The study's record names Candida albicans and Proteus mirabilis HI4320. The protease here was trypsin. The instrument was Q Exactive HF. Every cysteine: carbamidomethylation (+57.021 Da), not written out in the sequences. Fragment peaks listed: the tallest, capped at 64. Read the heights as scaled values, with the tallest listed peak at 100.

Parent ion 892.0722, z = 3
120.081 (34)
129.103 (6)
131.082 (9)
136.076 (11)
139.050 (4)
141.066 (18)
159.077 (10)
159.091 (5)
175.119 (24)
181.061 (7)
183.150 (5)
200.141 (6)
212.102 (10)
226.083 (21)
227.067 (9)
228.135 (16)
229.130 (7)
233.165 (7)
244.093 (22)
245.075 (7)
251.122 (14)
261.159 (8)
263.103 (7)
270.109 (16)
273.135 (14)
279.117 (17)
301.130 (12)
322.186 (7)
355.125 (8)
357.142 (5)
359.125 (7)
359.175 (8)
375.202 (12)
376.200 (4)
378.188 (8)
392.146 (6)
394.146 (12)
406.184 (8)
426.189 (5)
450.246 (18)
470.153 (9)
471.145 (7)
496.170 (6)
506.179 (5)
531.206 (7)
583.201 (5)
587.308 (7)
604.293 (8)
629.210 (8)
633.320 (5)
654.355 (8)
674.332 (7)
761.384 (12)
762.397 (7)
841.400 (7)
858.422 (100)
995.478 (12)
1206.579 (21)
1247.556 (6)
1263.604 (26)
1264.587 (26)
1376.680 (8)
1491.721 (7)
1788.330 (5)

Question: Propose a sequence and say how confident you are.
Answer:
1. GTENEDFMFLNLGPNHPSSHGAFR	confident, 99%

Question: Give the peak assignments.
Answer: F immonium at 120.081, a2 at 131.082, b2-H2O at 141.066, b2 at 159.077, y1 at 175.119, int(LN-CO) at 200.141, int(PN) at 212.102, int(EN-H2O) at 226.083, int(ED-H2O) at 227.067, int(LN) at 228.135, int(FL-CO) at 233.165, int(EN) at 244.093, int(ED) at 245.075, int(FM-CO) at 251.122, int(FL) at 261.159, int(DF) at 263.103, b3-H2O at 270.109, int(FM) at 279.117, y2 at 322.186, int(FLN) at 375.202, y3-NH3 at 376.200, int(EDF) at 392.146, int(DFM) at 394.146, int(GPNH) at 406.184, y4 at 450.246, b5 at 531.206, y5 at 587.308, b6-NH3 at 629.210, y6 at 674.332, y8-NH3 at 841.400, y8 at 858.422, y9 at 995.478, y11 at 1206.579, y12 at 1263.604, y13 at 1376.680

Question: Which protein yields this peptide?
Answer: NADH-quinone oxidoreductase subunit C/D (nuoC, B4EZC8, Proteus mirabilis), residues 208 to 231.

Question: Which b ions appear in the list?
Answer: b2 and b5.

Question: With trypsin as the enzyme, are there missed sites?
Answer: Count: 0.